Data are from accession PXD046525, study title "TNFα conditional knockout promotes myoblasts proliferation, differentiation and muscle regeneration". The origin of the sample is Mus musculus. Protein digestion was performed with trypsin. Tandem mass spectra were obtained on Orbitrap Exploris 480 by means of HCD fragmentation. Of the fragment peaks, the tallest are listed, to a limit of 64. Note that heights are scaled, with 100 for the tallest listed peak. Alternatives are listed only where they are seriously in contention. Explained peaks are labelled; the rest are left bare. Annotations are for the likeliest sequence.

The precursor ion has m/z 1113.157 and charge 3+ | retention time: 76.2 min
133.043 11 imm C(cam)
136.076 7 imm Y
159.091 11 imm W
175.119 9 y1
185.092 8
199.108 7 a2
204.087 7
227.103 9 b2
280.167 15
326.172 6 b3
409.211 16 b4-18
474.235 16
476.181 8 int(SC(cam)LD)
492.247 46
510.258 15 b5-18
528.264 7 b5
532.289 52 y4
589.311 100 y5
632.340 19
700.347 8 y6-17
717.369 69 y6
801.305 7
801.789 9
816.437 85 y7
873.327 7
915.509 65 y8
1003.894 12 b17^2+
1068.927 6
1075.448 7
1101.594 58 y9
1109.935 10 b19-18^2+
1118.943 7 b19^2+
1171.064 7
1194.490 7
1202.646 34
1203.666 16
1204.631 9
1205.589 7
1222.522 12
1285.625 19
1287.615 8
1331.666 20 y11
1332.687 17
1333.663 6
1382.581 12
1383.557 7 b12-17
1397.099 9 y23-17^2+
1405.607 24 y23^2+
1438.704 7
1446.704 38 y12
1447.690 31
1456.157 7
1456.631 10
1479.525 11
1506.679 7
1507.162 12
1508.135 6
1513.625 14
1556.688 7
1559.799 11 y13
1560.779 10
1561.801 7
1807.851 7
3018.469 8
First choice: EPVTTPC(cam)GHNFC(cam)MSC(cam)LDETWVVQGPPYR, probability 99%
Modified residues: carbamidomethylation on C7, carbamidomethylation on C12 and carbamidomethylation on C15
Elemental formula: C144H213N39O45S4
Matched intensity: 60%
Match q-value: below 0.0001
From protein: E3 ubiquitin/ISG15 ligase TRIM25 (Trim25, Q61510)
Taxon: Mus musculus